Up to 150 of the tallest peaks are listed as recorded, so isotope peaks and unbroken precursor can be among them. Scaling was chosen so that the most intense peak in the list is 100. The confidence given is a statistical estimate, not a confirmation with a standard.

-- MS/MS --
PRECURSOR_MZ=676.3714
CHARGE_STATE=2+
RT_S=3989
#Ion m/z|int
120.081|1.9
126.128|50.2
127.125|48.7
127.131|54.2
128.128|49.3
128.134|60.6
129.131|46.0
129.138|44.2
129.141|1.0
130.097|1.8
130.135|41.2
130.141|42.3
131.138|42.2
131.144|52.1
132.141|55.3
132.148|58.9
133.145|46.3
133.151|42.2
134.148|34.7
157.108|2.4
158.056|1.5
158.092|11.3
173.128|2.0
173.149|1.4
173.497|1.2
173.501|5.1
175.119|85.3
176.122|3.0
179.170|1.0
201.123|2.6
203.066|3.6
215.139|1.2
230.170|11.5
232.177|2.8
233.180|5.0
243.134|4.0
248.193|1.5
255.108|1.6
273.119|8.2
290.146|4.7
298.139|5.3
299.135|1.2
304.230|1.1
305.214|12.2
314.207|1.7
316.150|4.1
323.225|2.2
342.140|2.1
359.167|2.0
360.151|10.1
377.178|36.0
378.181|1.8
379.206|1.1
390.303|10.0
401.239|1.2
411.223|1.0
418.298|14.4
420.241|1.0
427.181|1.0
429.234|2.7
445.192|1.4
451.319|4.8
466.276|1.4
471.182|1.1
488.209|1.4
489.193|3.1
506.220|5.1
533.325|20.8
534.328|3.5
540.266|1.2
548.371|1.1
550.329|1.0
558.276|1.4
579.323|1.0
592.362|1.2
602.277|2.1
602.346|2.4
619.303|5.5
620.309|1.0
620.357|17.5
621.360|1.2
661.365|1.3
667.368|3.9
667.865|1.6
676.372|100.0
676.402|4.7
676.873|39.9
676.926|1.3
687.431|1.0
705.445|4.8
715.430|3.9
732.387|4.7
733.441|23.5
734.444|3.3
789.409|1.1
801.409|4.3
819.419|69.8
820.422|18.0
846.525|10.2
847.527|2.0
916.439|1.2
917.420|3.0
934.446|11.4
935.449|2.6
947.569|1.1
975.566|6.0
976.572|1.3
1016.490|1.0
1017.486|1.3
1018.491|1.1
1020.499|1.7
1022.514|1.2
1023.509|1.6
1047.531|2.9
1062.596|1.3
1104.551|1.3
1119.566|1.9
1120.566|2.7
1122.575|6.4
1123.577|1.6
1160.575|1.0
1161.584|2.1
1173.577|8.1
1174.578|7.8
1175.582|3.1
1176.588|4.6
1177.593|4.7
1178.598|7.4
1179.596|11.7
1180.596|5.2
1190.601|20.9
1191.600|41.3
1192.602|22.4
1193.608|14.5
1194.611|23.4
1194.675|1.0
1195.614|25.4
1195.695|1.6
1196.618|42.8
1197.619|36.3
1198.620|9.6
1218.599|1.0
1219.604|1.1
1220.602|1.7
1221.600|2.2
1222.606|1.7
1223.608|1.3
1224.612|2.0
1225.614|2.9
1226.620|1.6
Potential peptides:
* [TMTpro]-IDSLLESDR: 0.99
PTMs: a TMTpro tag on the N-terminus
Chemical formula: C51[13C]7H99N13[15N]2O21
Monoisotopic mass: 1350.7315 Da
Error: -2.4 ppm
Explained intensity: 77%
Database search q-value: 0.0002
Residues the ladder does not order: none
Peak labels: 676.372 is prec++, 175.119 is y1, 819.419 is y7, 128.134 is reporter, 132.148 is reporter, 132.141 is reporter, 127.131 is reporter, 131.144 is reporter, 126.128 is reporter, 128.128 is reporter, 127.125 is reporter, 133.145 is reporter, 129.131 is reporter, 129.138 is reporter, 130.141 is reporter, 133.151 is reporter, 131.138 is reporter, 130.135 is reporter, 676.873 is prec++ M+1, 377.178 is y3, 134.148 is reporter, 733.441 is b4, 533.325 is b2, 820.422 is y7 M+1, 620.357 is b3, 418.298 is b1, 305.214 is intact tag, 934.446 is y8, 158.092 is y1-NH3, 846.525 is b5, 360.151 is y3-NH3, 390.303 is a1, 273.119 is y2-NH3, 975.566 is b6, 619.303 is y5, 298.139 is internal DSL-H2O, 506.220 is y4, 705.445 is a4, 290.146 is y2, 732.387 is y6, 801.409 is y7-H2O, 316.150 is internal DSL, 243.134 is internal LE, 715.430 is b4-H2O, 667.368 is prec-H2O++, 203.066 is internal DS, 534.328 is b2 M+1, 734.444 is b4 M+1, 489.193 is y4-NH3, 176.122 is y1 M+1, 917.420 is y8-NH3, 429.234 is internal DSLL, 201.123 is internal SL, 935.449 is y8 M+1, 157.108 is y1-H2O, 602.346 is b3-H2O, 602.277 is y5-NH3, 359.167 is y3-H2O, 173.128 is internal SL-CO, 847.527 is b5 M+1, 378.181 is y3 M+1, 314.207 is internal SLL, 667.865 is prec-H2O++ M+1, 445.192 is internal LESD, 488.209 is y4-H2O, 1062.596 is b7, 976.572 is b6 M+1, 215.139 is internal LE-CO, 592.362 is a3, 916.439 is y8-H2O, 621.360 is b3 M+1, 947.569 is a6, 620.309 is y5 M+1, 129.141 is reporter

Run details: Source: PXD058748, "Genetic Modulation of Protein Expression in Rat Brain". The biological material was derived from Rattus norvegicus. Conditions of this sample: material: whole brain. Protein cleavage by trypsin. Fragmentation by HCD; spectra measured on Orbitrap Fusion.